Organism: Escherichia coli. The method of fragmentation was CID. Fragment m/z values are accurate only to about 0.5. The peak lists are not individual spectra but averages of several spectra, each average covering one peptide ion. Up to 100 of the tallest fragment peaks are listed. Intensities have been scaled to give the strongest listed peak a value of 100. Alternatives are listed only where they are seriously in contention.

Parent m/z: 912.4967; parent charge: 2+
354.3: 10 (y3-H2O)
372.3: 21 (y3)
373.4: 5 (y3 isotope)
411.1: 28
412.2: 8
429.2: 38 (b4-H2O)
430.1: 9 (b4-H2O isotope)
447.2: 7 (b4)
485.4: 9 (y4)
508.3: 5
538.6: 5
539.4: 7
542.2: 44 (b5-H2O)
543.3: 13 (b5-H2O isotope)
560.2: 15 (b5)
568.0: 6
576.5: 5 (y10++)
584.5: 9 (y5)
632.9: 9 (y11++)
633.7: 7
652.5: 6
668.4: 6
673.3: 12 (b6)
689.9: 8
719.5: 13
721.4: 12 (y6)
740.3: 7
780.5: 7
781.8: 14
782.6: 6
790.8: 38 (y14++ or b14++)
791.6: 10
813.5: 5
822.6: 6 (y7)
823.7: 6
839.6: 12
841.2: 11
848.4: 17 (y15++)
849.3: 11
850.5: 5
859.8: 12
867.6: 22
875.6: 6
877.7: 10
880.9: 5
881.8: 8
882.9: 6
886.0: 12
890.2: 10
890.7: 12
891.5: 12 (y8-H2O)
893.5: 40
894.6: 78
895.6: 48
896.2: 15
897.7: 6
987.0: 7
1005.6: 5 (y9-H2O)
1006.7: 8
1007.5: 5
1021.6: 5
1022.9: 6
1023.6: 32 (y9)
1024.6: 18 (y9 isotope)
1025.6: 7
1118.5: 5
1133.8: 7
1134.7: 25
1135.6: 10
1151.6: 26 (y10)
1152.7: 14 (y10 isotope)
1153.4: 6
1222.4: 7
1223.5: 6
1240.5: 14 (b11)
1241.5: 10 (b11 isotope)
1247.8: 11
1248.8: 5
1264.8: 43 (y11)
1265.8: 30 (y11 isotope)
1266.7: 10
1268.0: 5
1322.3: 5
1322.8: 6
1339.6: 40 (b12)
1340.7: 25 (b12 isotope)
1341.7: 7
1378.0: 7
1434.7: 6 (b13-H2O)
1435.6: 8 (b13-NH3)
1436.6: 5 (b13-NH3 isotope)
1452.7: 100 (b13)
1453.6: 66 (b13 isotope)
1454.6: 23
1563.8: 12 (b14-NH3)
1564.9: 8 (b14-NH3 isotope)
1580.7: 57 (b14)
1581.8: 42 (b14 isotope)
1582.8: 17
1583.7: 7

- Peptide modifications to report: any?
  Yes. Modification(s): acetylation on the N-terminus.

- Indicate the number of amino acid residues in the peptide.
  16 residues long.

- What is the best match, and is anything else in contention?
  (ac)-SDTTILQNSTHVIKPK (confidence 99%)

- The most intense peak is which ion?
  The peak at m/z 1452.7 is assigned to b13, which represents the first 13 residues (SDTTILQNSTHVI), charge 1+.